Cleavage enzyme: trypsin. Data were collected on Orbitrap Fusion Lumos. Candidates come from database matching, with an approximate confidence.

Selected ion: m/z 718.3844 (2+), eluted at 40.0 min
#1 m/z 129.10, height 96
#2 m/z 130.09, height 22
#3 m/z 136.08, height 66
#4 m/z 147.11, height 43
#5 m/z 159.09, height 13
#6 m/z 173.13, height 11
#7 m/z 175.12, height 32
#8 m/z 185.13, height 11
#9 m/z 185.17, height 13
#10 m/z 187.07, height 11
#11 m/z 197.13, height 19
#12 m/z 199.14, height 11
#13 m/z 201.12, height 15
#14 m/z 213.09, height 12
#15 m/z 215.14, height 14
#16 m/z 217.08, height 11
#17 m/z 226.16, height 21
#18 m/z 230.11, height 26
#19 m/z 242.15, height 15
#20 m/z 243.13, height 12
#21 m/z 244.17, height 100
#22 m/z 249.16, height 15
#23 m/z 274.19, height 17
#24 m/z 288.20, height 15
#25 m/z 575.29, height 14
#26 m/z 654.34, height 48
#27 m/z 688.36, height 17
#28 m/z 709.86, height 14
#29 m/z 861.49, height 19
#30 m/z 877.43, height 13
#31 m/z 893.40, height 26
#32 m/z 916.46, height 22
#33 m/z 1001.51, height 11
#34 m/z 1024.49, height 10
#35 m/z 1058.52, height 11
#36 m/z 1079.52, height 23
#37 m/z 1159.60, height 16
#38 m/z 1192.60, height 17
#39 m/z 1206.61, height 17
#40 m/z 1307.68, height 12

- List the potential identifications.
  KSDMILNNYLPK
Confidence: 99%

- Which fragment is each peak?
  129.10 -> y1-H2O | 130.09 -> y1-NH3 | 136.08 -> immonium Y | 147.11 -> y1 | 226.16 -> y2-H2O | 244.17 -> y2 | 575.29 -> b5 | 654.34 -> y11++ | 861.49 -> y7 | 916.46 -> b8 | 1079.52 -> b9 | 1192.60 -> b10 | 1307.68 -> y11

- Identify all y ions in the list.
  y1, y2, y7 and y11.

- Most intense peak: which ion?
  Peak m/z 244.17 -> y2: the last 2 residues (PK), charge 1+.

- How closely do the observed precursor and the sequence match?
  By calculation the m/z is 718.3843, which means an error of +0.1 ppm.

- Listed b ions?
  b5, b8, b9 and b10.